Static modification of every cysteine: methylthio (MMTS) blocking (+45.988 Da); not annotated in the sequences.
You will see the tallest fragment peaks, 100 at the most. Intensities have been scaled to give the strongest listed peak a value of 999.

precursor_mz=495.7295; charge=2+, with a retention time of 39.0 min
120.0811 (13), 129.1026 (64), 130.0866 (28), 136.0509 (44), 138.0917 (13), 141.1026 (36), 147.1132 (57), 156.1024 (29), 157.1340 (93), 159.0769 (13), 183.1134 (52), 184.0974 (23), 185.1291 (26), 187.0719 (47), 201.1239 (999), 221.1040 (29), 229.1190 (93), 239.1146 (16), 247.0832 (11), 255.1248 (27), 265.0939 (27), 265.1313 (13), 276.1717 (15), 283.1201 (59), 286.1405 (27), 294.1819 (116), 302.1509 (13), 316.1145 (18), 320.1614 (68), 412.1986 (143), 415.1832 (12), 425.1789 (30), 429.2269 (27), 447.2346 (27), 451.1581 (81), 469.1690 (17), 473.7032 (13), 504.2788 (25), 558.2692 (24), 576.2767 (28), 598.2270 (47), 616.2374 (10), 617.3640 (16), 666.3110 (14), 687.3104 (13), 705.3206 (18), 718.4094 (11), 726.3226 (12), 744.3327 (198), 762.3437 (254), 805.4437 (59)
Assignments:
147.11,y1 +K
294.18,y2 +F
447.23,y3 +H[Oxidation]
576.28,y4 +E
705.32,y5 +E
762.34,y6 +G
229.12,b2 +DL
286.14,b3 +G
415.18,b4 +E
129.10,y1-H2O
130.09,y1-NH3
276.17,y2-H2O
429.23,y3-H2O
558.27,y4-H2O
687.31,y5-H2O
744.33,y6-H2O
201.12,a2
159.08,internal GE-CO
187.07,internal GE
316.11,internal GEE
469.17,internal GEEH[Oxidation]
120.08,immonium F
Matches:
- DLGEEH[Oxidation]FK (90%)
Mods: oxidation on H6; Elemental formula: C43H63N11O16; Calculated monoisotopic mass: 989.4454 Da; Precursor mass error: -1.0 ppm; Backbone bonds with an ion: 6 of 7; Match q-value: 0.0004; Organism: Bos taurus; Order taken from the database: D1-L2

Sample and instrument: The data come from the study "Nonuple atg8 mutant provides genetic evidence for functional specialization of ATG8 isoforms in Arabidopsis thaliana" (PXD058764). Species: Arabidopsis thaliana. Cleaved with trypsin. How were the spectra acquired? On Orbitrap Exploris 480, using HCD.